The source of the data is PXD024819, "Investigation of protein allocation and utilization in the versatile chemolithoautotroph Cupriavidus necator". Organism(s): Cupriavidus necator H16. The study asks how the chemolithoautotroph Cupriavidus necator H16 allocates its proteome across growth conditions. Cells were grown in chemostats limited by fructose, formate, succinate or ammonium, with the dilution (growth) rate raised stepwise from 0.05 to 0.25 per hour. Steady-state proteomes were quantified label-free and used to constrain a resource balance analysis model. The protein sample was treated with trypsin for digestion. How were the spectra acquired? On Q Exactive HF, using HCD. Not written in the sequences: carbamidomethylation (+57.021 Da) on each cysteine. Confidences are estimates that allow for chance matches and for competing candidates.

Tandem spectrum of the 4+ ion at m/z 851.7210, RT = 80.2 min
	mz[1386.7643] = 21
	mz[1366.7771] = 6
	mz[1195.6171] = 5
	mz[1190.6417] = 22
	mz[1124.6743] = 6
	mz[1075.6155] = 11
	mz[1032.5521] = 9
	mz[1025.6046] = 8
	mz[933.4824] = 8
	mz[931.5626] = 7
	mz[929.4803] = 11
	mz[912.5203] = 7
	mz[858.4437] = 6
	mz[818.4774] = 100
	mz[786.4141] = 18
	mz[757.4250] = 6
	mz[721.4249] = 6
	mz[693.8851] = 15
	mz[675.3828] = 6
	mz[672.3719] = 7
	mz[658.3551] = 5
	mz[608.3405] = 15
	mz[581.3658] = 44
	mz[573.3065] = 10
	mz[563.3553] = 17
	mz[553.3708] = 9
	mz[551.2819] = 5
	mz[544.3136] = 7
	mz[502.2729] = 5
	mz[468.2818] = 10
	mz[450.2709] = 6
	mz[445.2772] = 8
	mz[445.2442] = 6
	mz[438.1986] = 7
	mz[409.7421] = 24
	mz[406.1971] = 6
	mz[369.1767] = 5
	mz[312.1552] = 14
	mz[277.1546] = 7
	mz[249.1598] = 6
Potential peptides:
* LTGPLVPSFLVNQFVYLEPVDGSLPLYAQVK | highly likely
Calculated mass: 3402.8479 Da
Error: +2.0 ppm
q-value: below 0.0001
Protein: PhoH family protein (H16_A2270, Q0K9F4)
Protein positions: 299-329
Protein's organism: Cupriavidus necator
Measured neutral mass: 3402.855 Da
Stretches of unproven order: L1-V6, P7-F9, N12-Q13, F14-E18, P19-V20, G22-S23, A28-K31
Annotated peaks: 249.1598 [YL-CO internal]; 277.1546 [YL internal]; 312.1552 [PVD internal]; 369.1767 [PVDG internal]; 406.1971 [YLE internal]; 409.7421 [y7^2+]; 445.2442 [PSFL internal]; 445.2772 [y4]; 544.3136 [PSFLV internal]; 553.3708 [a6]; 563.3553 [b6-H2O]; 573.3065 [PLYAQ internal]; 581.3658 [b6]; 608.3405 [y5]; 658.3551 [PSFLVN internal]; 672.3719 [PLYAQV internal]; 693.8851 [y13^2+]; 721.4249 [y6]; 818.4774 [y7]; 912.5203 [b9]; 931.5626 [y8]; 1025.6046 [b10]; 1075.6155 [y10]; 1124.6743 [b11]; 1190.6417 [y11]; 1366.7771 [b13]; 1386.7643 [y13]